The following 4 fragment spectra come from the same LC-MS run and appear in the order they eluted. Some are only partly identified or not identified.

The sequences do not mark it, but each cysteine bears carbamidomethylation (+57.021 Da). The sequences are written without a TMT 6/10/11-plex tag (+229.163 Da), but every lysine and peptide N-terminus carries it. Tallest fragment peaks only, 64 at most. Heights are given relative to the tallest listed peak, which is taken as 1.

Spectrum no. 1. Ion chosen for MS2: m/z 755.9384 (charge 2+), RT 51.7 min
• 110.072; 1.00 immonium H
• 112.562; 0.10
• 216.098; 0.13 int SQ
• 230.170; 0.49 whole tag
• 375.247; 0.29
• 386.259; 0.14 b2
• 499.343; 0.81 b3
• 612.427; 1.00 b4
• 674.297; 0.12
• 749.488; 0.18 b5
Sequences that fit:
1) VGLLHSQNTSLI (45%)
2) VGLLHSQNTSLL (45%)
The sequence fits with Ile and with Leu.

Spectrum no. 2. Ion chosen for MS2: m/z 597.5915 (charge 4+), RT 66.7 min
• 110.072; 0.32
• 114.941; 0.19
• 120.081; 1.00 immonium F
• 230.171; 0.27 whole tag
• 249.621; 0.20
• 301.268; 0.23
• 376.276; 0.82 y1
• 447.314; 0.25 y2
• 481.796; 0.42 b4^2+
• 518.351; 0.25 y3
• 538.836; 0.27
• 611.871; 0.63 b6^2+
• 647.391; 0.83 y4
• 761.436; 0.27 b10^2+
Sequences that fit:
1) KFNNLFAGGNFAEAAK at M+1 (90%)
Calculated monoisotopic mass: 2385.3414 Da
Share of listed intensity explained: 80%
Taxon: Danio rerio

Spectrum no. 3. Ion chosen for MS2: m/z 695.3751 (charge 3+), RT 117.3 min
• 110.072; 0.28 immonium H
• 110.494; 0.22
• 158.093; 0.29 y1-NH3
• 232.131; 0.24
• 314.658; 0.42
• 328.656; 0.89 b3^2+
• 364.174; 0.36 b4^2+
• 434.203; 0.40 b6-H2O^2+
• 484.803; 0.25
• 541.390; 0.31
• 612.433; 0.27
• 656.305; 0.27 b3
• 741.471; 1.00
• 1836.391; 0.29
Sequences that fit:
1) CEHAASIINELLQSIR at M+1 (60%)
2) none of these (40%)

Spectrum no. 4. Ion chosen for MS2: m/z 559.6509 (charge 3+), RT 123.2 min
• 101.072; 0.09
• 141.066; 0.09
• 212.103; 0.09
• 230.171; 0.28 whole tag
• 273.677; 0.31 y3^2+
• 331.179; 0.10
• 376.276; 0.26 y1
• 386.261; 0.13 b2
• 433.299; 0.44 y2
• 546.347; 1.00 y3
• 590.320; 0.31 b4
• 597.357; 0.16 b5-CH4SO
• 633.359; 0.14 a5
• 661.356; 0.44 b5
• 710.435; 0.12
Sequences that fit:
1) GVM[Oxidation]GAIGATGAP[Oxidation]GK (40%)
2) none of these (60%)

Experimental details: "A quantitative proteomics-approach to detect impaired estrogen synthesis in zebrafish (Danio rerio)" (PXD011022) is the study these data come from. Sample from Danio rerio. Experimental condition: material: testis; time: 21 days exposure. Proteolytic enzyme: trypsin. Instrument: Q Exactive.